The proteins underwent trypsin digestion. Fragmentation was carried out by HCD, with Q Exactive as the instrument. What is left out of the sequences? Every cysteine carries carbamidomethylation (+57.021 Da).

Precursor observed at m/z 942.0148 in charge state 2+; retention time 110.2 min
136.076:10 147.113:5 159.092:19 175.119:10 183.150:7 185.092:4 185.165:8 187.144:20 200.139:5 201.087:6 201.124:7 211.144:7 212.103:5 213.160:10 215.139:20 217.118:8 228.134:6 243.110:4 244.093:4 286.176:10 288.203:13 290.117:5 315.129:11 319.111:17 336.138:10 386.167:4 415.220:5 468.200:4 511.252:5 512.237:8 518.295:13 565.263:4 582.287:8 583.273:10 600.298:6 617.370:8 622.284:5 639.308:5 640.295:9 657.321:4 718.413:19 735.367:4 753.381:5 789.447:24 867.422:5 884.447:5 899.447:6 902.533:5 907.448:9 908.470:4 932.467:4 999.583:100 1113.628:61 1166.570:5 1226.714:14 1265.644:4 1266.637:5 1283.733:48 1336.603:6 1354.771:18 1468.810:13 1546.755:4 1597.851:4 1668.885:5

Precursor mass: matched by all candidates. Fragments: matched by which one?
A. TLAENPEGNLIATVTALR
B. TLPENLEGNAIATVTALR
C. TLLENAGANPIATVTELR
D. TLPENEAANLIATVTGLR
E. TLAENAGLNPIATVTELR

Option: E; peptide: TLAENAGLNPIATVTELR.

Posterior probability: 0.99
Identified fragments: y1 175.119 | internal PI-CO 183.150 | a2 187.144 | internal LN-CO 200.139 | internal AE 201.087 | internal TV 201.124 | internal PI 211.144 | internal NP 212.103 | b2 215.139 | internal LN 228.134 | internal NAG 243.110 | internal EN 244.093 | b3 286.176 | y2 288.203 | internal AEN 315.129 | internal AENA 386.167 | b4 415.220 | b5-H2O 511.252 | b5-NH3 512.237 | y4 518.295 | b6-H2O 582.287 | b6-NH3 583.273 | b6 600.298 | y5 617.370 | b7-H2O 639.308 | b7-NH3 640.295 | b7 657.321 | y6 718.413 | b8-NH3 753.381 | y7 789.447 | b9-NH3 867.422 | b9 884.447 | y8 902.533 | y9 999.583 | y10 1113.628 | y11 1226.714 | y12 1283.733 | y13 1354.771 | y14 1468.810 | y15 1597.851 | y16 1668.885